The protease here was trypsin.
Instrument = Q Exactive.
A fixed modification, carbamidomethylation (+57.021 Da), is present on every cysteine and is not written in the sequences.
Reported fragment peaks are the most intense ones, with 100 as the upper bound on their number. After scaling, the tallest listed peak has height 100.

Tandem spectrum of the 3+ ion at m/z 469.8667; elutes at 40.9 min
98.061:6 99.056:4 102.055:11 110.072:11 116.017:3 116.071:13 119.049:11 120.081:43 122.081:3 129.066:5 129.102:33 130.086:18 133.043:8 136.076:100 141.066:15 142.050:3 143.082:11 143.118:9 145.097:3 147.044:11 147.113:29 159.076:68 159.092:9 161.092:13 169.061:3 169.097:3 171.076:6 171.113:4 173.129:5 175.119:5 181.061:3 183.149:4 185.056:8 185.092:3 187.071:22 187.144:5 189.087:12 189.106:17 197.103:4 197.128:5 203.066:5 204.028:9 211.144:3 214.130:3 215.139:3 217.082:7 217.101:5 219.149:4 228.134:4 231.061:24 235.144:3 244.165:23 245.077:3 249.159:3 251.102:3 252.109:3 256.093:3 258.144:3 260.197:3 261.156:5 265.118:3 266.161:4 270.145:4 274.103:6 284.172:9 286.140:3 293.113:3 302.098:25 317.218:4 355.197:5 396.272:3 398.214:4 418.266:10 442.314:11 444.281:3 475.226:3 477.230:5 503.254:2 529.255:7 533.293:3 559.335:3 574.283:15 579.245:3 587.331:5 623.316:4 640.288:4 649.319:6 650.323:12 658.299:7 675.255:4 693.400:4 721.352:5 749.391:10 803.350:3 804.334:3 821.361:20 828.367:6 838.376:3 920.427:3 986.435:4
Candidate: DADDAVYEMNHK
Confidence: 99%
Modifications: none; Elemental formula: C58H86N16O23S; Theoretical neutral mass: 1406.5772 Da; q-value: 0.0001; Residues whose order the peaks leave open: D1-A2, D4-A5
Matched peaks:
102.055: imm(E)
110.072: imm(H)
129.102: y1-H2O+
130.086: y1-NH3+
136.076: imm(Y)
147.113: y1+
159.076: a2+
169.061: b2-H2O+
187.071: b2+
266.161: y2-H2O+
274.103: a3+
284.172: y2+
286.140: internal DAV
302.098: b3+
398.214: y3+
529.255: y4+
640.288: y5-H2O+
658.299: y5+
803.350: y6-H2O+
804.334: y6-NH3+
821.361: y6+
920.427: y7+